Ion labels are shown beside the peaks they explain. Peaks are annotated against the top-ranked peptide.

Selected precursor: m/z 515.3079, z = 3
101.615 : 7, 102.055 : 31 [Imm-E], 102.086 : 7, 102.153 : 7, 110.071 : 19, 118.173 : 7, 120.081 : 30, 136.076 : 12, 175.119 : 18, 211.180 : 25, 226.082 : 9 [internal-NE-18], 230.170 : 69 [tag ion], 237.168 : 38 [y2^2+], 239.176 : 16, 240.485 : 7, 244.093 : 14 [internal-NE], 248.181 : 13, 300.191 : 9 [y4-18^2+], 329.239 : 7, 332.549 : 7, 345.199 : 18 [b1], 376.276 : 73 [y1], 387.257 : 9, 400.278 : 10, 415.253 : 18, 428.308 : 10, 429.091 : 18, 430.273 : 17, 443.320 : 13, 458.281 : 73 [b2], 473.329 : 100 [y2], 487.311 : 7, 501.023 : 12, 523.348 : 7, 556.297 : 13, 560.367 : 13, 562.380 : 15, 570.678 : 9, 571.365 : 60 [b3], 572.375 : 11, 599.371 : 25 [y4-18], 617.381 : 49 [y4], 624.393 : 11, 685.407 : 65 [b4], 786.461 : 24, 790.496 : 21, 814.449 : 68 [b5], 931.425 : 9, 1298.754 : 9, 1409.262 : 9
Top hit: (+229.16)-DLLNELGSPK(+229.16)
Confidence: confident
PTMs: a TMT 6/10/11-plex tag on the N-terminus and a TMT 6/10/11-plex tag on K10; Mass error: -0.3 ppm; Share of listed intensity explained: 61%; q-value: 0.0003; Stretches of unproven order: G7-S8

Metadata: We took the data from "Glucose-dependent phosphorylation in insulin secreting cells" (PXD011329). The biological material was derived from Rattus norvegicus. Conditions of this sample: strain: INS-1E; material: cell lysate; medium: Krebs-Ringer bicarbonate HEPES buffer; multiplexed conditions: high glucose 16.7 mM and low glucose 2.5 mM at 5, 30 and 60 min. For digestion, trypsin was used. Instrument for these spectra: LTQ Orbitrap Elite.